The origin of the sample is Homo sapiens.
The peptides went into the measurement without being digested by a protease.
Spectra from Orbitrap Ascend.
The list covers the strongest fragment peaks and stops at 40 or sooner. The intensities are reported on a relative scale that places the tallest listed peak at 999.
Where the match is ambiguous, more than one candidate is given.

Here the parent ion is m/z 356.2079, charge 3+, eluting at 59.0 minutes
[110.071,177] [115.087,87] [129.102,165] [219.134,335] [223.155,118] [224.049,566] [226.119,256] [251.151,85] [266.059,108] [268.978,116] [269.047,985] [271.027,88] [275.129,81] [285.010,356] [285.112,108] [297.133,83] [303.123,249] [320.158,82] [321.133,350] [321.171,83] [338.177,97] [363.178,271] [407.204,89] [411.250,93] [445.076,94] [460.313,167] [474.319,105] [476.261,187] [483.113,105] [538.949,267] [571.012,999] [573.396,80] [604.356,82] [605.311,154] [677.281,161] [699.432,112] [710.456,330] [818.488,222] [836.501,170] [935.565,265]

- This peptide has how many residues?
  Peptide length = 9 residues.

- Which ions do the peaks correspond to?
  y2 at 219.134, y6 at 710.456, y8 at 935.565, Imm-H at 110.071, y4 at 460.313, y7-NH3^2 at 411.250, y5 at 573.396

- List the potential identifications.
  MPQHIKITV (prob. 99%)

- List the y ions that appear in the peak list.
  y2, y4, y5, y6 and y8.

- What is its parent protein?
  E3 ubiquitin-protein ligase Itchy homolog (ITCH, Q96J02), residues 544 to 552.

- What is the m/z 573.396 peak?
  The peak at m/z 573.396 comes from y5, that is, the last 5 residues (IKITV), charge 1+.

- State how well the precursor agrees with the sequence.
  The error is +1.3 ppm, given a calculated m/z of 356.2074.